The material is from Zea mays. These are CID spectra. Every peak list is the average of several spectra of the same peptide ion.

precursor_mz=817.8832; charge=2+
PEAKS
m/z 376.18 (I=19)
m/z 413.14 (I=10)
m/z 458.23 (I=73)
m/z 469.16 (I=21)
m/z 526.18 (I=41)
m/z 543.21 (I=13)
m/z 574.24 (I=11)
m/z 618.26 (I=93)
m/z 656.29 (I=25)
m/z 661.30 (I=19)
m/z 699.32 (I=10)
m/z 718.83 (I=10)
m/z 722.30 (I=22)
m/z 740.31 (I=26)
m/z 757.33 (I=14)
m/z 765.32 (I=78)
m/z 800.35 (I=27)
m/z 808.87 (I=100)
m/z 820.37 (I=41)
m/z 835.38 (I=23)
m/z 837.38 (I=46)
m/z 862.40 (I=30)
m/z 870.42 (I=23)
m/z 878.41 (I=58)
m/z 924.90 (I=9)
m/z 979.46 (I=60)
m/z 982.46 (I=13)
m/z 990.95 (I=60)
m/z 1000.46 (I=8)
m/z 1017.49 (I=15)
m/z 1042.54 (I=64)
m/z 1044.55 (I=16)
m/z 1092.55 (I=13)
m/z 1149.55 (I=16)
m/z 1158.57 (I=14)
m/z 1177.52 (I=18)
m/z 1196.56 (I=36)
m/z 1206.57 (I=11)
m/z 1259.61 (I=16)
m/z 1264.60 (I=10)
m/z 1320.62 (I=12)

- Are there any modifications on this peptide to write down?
  Yes, the peptide has carbamidomethylation on C12.

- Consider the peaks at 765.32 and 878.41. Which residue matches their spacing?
  gap=113.09; residue=leucine or isoleucine (L/I); residue mass=113.08

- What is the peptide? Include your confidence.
  QADGGGGLTLFC[Carbamidomethyl]PADR (99%)

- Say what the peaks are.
  458.23 (y(4)) | 469.16 (b(6)-NH3) | 526.18 (b(7)-NH3) | 543.21 (b(7)) | 618.26 (y(5)) | 656.29 (b(8)) | 740.31 (b(9)-NH3) | 757.33 (b(9)) | 765.32 (y(6)) | 808.87 (parent-H2O++) | 870.42 (b(10)) | 878.41 (y(7)) | 979.46 (y(8)) | 1000.46 (b(11)-NH3) | 1017.49 (b(11)) | 1092.55 (y(9)) | 1149.55 (y(10)) | 1177.52 (b(12)) | 1206.57 (y(11)) | 1320.62 (y(13))